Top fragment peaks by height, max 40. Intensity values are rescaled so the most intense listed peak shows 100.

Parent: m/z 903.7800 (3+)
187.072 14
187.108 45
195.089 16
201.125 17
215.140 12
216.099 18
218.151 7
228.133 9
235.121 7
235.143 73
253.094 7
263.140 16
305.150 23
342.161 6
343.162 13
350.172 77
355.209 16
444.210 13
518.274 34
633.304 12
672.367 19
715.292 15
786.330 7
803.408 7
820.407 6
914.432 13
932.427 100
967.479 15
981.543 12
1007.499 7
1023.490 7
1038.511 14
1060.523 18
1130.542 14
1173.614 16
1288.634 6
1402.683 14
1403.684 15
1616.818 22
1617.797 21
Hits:
1. SVYVGEETNITLNDLKPAMDYHAK via the M+1 peak (confidence 90%)
Protein match: Fibronectin type-III domain-containing protein 3A (FNDC3A, Q9Y2H6); Residues: 323-346; Stretches of unproven order: S1-V2, G5-I10, T11-L12, P17-M19, A23-K24
Peak identities: [(187.072, "GE internal"), (187.108, "b2"), (201.125, "y2-NH3"), (215.140, "IT internal"), (216.099, "TN internal"), (218.151, "y2"), (228.133, "NI internal"), (235.143, "VY-CO internal"), (263.140, "VY internal"), (343.162, "LND internal"), (350.172, "b3"), (355.209, "y3"), (444.210, "TLND internal"), (518.274, "y4"), (633.304, "y5"), (715.292, "PAMDYH internal"), (914.432, "y8-H2O"), (932.427, "y8"), (1038.511, "b19^2"), (1060.523, "y9"), (1130.542, "y20^2"), (1173.614, "y10"), (1288.634, "y11"), (1402.683, "y12"), (1403.684, "b13-NH3"), (1616.818, "y14")]

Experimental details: This one is from Homo sapiens. Conditions of this sample: material: eutopic endometrial stromal cells; method: SILAC spike-in standard, Q Exactive LC-MS/MS. The proteins had been digested by trypsin. For these spectra the fragmentation method was HCD.